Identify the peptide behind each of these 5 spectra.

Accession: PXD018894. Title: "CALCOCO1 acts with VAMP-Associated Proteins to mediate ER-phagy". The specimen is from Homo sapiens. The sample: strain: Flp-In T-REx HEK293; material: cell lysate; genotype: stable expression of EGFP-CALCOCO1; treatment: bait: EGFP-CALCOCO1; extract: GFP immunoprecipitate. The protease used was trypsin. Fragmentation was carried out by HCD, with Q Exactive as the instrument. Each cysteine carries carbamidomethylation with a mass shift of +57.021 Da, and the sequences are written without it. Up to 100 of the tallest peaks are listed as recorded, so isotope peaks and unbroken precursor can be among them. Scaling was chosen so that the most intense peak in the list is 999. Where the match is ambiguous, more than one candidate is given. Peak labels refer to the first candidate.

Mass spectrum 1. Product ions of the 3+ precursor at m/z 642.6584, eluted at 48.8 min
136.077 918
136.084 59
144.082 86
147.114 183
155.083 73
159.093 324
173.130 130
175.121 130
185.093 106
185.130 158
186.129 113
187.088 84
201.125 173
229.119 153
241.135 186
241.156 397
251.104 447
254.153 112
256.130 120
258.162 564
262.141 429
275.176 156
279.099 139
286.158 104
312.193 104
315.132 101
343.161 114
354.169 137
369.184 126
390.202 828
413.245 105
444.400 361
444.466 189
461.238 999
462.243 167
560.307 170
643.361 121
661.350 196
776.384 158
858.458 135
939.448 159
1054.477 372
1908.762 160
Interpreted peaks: 461.238: y5, 136.077: Imm-Y, 390.202: y4, 258.162: a2, 251.104: internal-DY-CO, 262.141: y2, 1054.477: y10, 159.093: Imm-W, 661.350: y7, 147.114: y1, 201.125: internal-VT, 560.307: y6, 462.243: y5+i, 939.448: y9, 776.384: y8, 229.119: internal-LD, 279.099: internal-DY, 173.130: internal-VT-CO, 286.158: b2, 315.132: internal-AGAD, 187.088: y4-NH3^2
Peptide call: WVTTASLLDYDTVAGADK 0.99

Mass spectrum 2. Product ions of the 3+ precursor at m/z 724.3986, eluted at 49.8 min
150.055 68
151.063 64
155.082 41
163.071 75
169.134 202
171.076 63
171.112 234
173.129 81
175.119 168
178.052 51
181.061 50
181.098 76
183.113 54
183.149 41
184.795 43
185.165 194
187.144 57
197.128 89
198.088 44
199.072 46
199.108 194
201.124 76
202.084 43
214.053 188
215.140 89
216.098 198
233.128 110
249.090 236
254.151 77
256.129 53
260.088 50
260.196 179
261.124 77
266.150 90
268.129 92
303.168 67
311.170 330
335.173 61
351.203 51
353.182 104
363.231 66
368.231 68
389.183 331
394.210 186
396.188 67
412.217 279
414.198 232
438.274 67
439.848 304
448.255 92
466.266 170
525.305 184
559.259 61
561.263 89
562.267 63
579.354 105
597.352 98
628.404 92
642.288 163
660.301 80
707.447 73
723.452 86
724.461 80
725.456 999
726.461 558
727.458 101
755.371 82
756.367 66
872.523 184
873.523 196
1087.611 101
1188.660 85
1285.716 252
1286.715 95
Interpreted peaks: 311.170: internal-PVN, 412.217: internal-PVNT, 1285.716: y12, 249.090: b2, 414.198: internal-PTSQ, 873.523: y8+i, 872.523: y8, 525.305: internal-PVNTI, 260.196: y2, 466.266: internal-PPASI, 642.288: b6-H2O, 579.354: internal-PPASIL, 353.182: internal-PPAS, 1087.611: y10, 1286.715: y12+i, 628.404: y6, 266.150: internal-PPA, 561.263: internal-PTSQF, 1188.660: y11, 755.371: b7-H2O, 660.301: b6, 707.447: y7-H2O, 363.231: y7^2, 562.267: internal-PTSQF+i, 559.259: b5, 187.144: y3^2, 256.129: internal-PAS
Peptide call: TM[Oxidation]PVNTIIPTSQFPPASILK 0.99

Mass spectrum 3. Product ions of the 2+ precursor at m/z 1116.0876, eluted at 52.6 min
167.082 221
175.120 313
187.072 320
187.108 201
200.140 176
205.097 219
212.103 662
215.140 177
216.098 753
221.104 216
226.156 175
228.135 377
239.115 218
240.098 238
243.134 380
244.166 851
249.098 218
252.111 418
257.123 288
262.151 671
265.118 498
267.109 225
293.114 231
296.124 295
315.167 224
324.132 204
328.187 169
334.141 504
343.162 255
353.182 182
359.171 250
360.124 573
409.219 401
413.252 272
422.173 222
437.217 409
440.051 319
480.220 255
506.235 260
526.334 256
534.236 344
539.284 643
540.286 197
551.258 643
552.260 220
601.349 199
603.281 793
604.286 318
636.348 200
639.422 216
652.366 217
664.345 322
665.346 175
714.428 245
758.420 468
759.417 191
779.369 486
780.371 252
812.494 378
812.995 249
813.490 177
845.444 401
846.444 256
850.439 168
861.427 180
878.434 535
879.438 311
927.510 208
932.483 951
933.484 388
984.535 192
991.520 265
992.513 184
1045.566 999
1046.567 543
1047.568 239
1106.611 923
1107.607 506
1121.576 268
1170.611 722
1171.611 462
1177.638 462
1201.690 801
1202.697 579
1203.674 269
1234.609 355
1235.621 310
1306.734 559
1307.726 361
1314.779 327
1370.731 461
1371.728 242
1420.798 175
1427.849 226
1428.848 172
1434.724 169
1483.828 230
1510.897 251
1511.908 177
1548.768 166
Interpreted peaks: 216.098: b2, 1170.611: y10-CH4SO, 1171.611: y10-CH4SO+i, 1370.731: y12-CH4SO, 1234.609: y10, 175.120: y1, 1235.621: y10+i, 1371.728: y12-CH4SO+i, 315.167: b3, 1434.724: y12
Peptide call: SQVQQLISLPM[Oxidation]WM[Oxidation]GLQLAR 0.90

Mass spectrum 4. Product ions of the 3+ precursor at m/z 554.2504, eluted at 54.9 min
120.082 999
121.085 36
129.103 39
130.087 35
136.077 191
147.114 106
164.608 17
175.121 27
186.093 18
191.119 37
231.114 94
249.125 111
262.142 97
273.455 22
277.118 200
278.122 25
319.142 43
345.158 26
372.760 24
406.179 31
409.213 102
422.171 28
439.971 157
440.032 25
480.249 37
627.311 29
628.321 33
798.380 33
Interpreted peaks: 120.082: Imm-F, 277.118: b2, 136.077: Imm-Y, 249.125: a2, 147.114: y1, 409.213: y3, 262.142: y2, 319.142: internal-FGN, 129.103: y1-H2O, 480.249: y4, 121.085: Imm-F+i, 130.087: y1-NH3, 798.380: y7, 406.179: b3-H2O, 627.311: y5, 278.122: b2+i
Peptide call: EFFEYFGNFAFDK 0.99

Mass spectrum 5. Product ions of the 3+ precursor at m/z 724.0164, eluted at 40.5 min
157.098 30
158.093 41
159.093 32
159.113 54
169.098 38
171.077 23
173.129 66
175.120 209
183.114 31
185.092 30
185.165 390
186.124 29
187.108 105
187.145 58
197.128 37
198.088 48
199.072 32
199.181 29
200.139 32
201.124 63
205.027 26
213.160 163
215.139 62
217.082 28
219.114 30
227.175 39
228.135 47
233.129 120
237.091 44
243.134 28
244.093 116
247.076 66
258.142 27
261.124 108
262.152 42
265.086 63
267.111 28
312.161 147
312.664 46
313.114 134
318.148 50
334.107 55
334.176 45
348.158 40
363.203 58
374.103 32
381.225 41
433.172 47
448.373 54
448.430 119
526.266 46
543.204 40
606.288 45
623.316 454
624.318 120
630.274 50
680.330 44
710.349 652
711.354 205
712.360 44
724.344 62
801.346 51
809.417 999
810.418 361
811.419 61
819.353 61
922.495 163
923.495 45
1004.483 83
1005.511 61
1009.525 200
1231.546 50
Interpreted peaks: 809.417: y7, 710.349: y6, 623.316: y5, 185.165: a2, 810.418: y7+i, 175.120: y1, 711.354: y6+i, 1009.525: y9, 213.160: b2, 922.495: y8, 312.161: y5^2, 624.318: y5+i, 233.129: internal-PY-CO, 244.093: internal-DQ, 261.124: internal-PY, 187.108: internal-VS, 173.129: internal-SI-CO, 201.124: internal-SI, 819.353: b8, 811.419: y7+2i, 363.203: y3, 334.107: internal-DM[Oxidation]A, 159.113: internal-VS-CO, 801.346: b8-H2O, 318.148: internal-M[Oxidation]AV, 526.266: y4, 312.664: y5^2+i, 923.495: y8+i, 606.288: y5-NH3, 712.360: y6+2i, 262.152: y2, 158.093: y1-NH3, 348.158: internal-SPY, 169.098: internal-VS-H2O, 199.072: internal-SE-H2O, 183.114: internal-SI-H2O, 185.092: internal-SP, 157.098: internal-VG, 217.082: internal-SE
Peptide call: LVGSEDM[Oxidation]AVDQSIVSPYTSR 0.99